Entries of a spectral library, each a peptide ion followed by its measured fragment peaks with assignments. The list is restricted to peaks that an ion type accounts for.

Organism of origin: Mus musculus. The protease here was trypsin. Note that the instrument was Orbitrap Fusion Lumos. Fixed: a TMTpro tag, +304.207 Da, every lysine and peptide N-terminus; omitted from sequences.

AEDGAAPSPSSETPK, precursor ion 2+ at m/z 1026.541
185.092 3 <internal PS>
305.213 9 <whole tag>
348.256 6 <a1>
369.175 2 <internal PSPS>
376.250 17 <b1>
401.167 2 <internal PSSE>
451.319 13 <y1>
477.298 3 <a2>
502.212 3 <internal PSSET>
505.292 14 <b2>
548.372 100 <y2>
620.319 34 <b3>
631.409 2 <y3-H2O>
649.419 22 <y3>
677.341 17 <b4>
720.383 17 <a5>
730.368 3 <b5-H2O>
748.378 65 <b5>
778.461 6 <y4>
791.419 11 <a6>
801.403 4 <b6-H2O>
819.415 70 <b6>
865.491 9 <y5>
952.531 3 <y6>
975.504 4 <a8>
985.488 5 <b8-H2O>
1003.499 18 <b8>
1031.565 2 <y7-H2O>
1049.577 25 <y7>
1136.610 5 <y8>
1215.653 5 <y9-H2O>
1233.660 32 <y9>
1274.621 3 <b11>
1304.694 8 <y10>
1385.652 3 <b12-H2O>
1403.652 7 <b12>
1432.755 7 <y12>
1486.689 3 <b13-H2O>
1504.701 6 <b13>
Estimated probability: 99%

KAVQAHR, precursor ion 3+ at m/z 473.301
110.071 28 <H immonium>
112.087 5 <R-NH3 immonium>
157.108 5 <y1-H2O>
175.118 100 <y1>
295.150 9 <y2-NH3>
305.214 10 <whole tag>
312.177 11 <y2>
366.187 4 <y3-NH3>
467.295 7 <precursor-H2O^3>
511.272 10 <y4>
610.339 7 <y5>
681.376 23 <y6>
737.516 8 <b1>
808.551 10 <b2>
907.617 14 <b3>
1035.677 37 <b4>
1078.717 6 <a5>
1106.713 39 <b5>
Estimated probability: 99%

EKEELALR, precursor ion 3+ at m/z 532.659
112.087 5 <R-NH3 immonium>
158.092 14 <y1-NH3>
175.119 100 <y1>
271.176 12 <y2-NH3>
288.203 9 <y2>
305.214 22 <whole tag>
342.213 5 <y3-NH3>
359.240 7 <y3>
434.257 15 <b1>
472.324 39 <y4>
601.367 26 <y5>
730.409 8 <y6>
866.560 8 <b2>
995.603 17 <b3>
1096.650 8 <a4>
1124.644 59 <b4>
1162.713 12 <y7>
1209.735 10 <a5>
1237.729 52 <b5>
1280.770 8 <a6>
1308.765 69 <b6>
Estimated probability: 99%

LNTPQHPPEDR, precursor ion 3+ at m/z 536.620
110.071 42 <H immonium>
175.117 17 <y1>
226.117 7 <internal PQ>
290.145 13 <y2>
305.213 5 <whole tag>
418.297 10 <b1>
439.180 5 <internal PPED>
516.239 22 <y4>
532.339 23 <b2>
595.282 5 <y5-H2O>
605.392 8 <a3>
613.291 100 <y5>
615.375 6 <b3-H2O>
633.386 40 <b3>
730.437 2 <b4>
750.350 21 <y6>
830.502 8 <a5>
858.496 36 <b5>
878.407 2 <y7>
975.459 8 <y8>
995.556 7 <b6>
Estimated probability: 99%

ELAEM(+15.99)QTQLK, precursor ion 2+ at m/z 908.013
305.214 36 <whole tag>
406.262 28 <a1>
434.258 100 <b1>
451.320 93 <y1>
461.209 8 <internal LAEM(+15.99)>
519.345 14 <a2>
547.341 57 <b2>
564.404 54 <y2>
590.384 14 <a3>
618.379 57 <b3>
692.463 24 <y3>
719.427 24 <a4>
747.421 66 <b4>
793.512 39 <y4>
830.458 37 <b5-CH4SO>
921.571 9 <y5>
958.518 21 <b6-CH4SO>
1004.608 28 <y6-CH4SO>
1059.563 14 <b7-CH4SO>
1133.652 10 <y7-CH4SO>
1187.630 26 <b8-CH4SO>
1204.685 12 <y8-CH4SO>
1300.714 12 <b9-CH4SO>
1317.762 21 <y9-CH4SO>
Estimated probability: 99%